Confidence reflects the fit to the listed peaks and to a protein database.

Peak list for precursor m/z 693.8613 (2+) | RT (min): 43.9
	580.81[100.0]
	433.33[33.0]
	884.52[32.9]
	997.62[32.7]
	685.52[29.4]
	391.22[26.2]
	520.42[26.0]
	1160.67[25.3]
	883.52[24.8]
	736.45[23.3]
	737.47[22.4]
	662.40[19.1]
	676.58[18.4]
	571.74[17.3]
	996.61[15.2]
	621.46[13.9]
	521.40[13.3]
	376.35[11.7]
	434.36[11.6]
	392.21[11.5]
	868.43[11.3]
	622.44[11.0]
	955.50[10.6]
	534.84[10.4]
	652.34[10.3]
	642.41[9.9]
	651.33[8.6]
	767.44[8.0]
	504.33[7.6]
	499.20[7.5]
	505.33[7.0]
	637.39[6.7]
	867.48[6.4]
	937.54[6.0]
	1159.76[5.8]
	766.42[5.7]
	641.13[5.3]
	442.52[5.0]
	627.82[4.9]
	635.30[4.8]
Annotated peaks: 376.35 y1; 391.22 b3; 433.33 y2; 434.36 y2 iso1; 442.52 y6²⁺; 504.33 b4; 520.42 y3; 621.46 y4; 627.82 y9-H2O²⁺; 651.33 b5; 736.45 y5; 766.42 b6; 867.48 b7; 883.52 y6; 937.54 b8-NH3; 996.61 y7; 1159.76 y8
Candidate: NIYLM[Oxidation]DTSGK[TMT6plex]
Est. probability: 99%
Chemical formula: C57[13C]4H100N13[15N]O20S
Mass error: +1.2 ppm
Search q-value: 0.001
Protein match: Replication protein A 70 kDa DNA-binding subunit (RPA1, P27694)
Neutral mass: 1385.708 Da
Order taken from the database: N1-I2

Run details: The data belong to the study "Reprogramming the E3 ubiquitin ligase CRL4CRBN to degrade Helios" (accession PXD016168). The analysed material came from Homo sapiens. Protein digestion was performed with trypsin. Acquisition details: instrument Orbitrap Fusion Lumos, fragmentation CID. Fragment masses are of low resolution, good to about 0.5 m/z.